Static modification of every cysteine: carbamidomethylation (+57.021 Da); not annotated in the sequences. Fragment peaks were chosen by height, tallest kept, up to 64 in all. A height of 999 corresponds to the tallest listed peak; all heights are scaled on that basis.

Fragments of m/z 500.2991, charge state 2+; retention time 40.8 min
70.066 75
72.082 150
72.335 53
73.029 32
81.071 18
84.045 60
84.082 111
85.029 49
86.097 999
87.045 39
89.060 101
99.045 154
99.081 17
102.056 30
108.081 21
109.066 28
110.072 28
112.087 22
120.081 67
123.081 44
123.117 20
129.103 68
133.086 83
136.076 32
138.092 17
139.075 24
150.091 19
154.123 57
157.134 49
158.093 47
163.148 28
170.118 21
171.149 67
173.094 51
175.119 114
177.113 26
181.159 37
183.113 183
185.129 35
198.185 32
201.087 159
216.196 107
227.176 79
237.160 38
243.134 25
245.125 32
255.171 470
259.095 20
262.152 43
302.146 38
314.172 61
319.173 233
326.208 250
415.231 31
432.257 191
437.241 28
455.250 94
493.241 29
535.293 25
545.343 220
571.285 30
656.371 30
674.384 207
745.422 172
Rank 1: (fo)-ILAELLGSR
Certainty: probable, 85%
Modifications: formylation on the N-terminus | Molecular formula: C44H78N12O14 | Monoisotopic mass: 998.5760 Da | Error: +7.6 ppm | Intensity explained: 67% | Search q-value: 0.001 | Measured neutral mass: 998.584 Da
Annotated peaks: 175.119 (y1 +R); 262.152 (y2 +S); 319.173 (y3 +G); 432.257 (y4 +L); 545.343 (y5 +L); 674.384 (y6 +E); 745.422 (y7 +A); 255.171 (b2 +(fo)-IL); 326.208 (b3 +A); 455.250 (b4 +E); 158.093 (y1-NH3); 245.125 (y2-NH3); 302.146 (y3-NH3); 415.231 (y4-NH3); 656.371 (y6-H2O); 237.160 (b2-H2O); 437.241 (b4-H2O); 227.176 (a2); 157.134 (int LA-CO); 173.094 (int AE-CO); 185.129 (int LA); 201.087 (int AE); 243.134 (int EL); 314.172 (int LAE); 84.045 (imm. E-H2O); 86.097 (imm. L/I); 102.056 (imm. E); 112.087 (imm. R-NH3)

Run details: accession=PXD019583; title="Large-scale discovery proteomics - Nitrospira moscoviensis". Sample from Nitrospira moscoviensis. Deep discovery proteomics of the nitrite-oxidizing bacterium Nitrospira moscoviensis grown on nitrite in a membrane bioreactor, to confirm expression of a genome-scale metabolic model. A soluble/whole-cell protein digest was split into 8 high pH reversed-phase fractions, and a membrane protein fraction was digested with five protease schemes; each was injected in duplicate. Recorded for this sample: strain: M-1; genome: NZ_CP011801.1; material: cells; medium: NOB mineral salts medium with nitrite; setting: membrane bioreactor, steady state; extract: membrane protein fraction (DDM solubilised). Enzyme used for proteolysis: trypsin. The mass spectrometer was Q Exactive.